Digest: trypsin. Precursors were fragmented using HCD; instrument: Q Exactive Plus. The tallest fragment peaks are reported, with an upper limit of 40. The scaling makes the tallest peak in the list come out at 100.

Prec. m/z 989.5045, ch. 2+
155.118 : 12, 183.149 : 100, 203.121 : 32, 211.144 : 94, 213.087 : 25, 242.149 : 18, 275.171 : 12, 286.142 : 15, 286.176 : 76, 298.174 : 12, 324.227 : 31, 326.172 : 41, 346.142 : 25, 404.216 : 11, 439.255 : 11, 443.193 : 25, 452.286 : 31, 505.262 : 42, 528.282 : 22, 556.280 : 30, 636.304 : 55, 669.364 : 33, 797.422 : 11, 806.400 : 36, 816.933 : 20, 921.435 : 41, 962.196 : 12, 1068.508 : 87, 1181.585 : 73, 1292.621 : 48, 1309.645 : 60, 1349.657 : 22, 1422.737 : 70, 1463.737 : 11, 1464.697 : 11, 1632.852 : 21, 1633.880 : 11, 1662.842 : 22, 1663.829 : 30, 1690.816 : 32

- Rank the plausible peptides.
  VMDPILQLFDAVMTEQK
Est. probability: 99%

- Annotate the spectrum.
  internal PI-28: 183.149
a2: 203.121
internal PI: 211.144
internal DP: 213.087
internal LQ: 242.149
y2: 275.171
internal PIL: 324.227
internal DPI: 326.172
b3: 346.142
y3: 404.216
internal DPIL: 439.255
b4: 443.193
internal PILQ: 452.286
y4: 505.262
a5: 528.282
b5: 556.280
y5: 636.304
b6: 669.364
b7: 797.422
y7: 806.400
y14^2+: 816.933
y8: 921.435
y9: 1068.508
y10: 1181.585
y11-17: 1292.621
y11: 1309.645
y12: 1422.737
y14: 1632.852

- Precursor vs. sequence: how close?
  A theoretical m/z of 989.5048 puts the error at -0.3 ppm.

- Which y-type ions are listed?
  y2, y3, y4, y5, y7, y8, y9, y10, y11, y12 and y14.

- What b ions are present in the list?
  b3, b4, b5, b6 and b7.

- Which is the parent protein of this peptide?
  Elongation factor 2 (GL50803_0017570, A8BU59, Giardia intestinalis), residues 325 to 341.